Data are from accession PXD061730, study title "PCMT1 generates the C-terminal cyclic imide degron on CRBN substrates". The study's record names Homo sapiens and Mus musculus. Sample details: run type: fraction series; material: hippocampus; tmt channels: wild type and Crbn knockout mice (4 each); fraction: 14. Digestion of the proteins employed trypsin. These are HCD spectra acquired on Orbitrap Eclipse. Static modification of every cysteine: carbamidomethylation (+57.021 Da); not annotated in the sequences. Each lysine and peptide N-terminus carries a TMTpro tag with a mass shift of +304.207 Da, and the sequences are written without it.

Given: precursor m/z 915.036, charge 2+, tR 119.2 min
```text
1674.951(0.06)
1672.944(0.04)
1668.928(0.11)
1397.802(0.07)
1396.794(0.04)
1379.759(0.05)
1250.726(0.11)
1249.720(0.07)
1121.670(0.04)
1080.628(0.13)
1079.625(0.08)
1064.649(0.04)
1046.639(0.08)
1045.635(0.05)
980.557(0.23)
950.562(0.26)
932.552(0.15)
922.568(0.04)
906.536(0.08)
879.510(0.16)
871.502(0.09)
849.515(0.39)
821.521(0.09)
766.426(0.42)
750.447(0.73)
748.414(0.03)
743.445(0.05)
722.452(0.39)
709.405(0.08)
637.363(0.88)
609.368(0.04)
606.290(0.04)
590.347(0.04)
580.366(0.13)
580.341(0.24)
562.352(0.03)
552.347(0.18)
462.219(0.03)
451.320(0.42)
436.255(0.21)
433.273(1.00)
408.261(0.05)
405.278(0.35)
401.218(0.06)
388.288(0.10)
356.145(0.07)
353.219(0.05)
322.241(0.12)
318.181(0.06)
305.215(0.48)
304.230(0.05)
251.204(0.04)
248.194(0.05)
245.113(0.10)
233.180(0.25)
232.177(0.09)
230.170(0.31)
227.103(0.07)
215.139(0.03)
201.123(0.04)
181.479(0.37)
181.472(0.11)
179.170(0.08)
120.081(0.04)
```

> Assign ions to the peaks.
y1+ +K	451.320
y2+ +E	580.366
y3+ +E	709.405
y4+ +G	766.426
y5+ +I	879.510
y6+ +T	980.557
y7+ +V	1079.625
y10+ +FGI	1396.794
b1+ +Q	433.273
b2+ +F	580.341
b3+ +G	637.363
b4+ +I	750.447
b5+ +V	849.515
b6+ +T	950.562
b9+ +IGE	1249.720
y2-H2O+	562.352
y4-H2O+	748.414
b6-H2O+	932.552
b7-H2O+	1045.635
a1+	405.278
a2+	552.347
a3+	609.368
a4+	722.452
a5+	821.521
a6+	922.568
int(VT)	201.123
int(TI)	215.139
int(FGI)	318.181
immonium F	120.081
tag ion	305.215

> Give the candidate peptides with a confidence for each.
QFGIVTIGEEK (very high)

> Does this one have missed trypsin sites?
Zero.

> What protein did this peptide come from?
Neuronal membrane glycoprotein M6-a (GPM6A, P51674, Homo sapiens), residues 179 to 189; the same sequence is also encoded elsewhere (other genes: 1).

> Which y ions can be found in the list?
y1, y2, y3, y4, y5, y6, y7 and y10.

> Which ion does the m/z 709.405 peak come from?
The peak at m/z 709.405 comes from y3+, that is, the last 3 residues (EEK), charge 1+.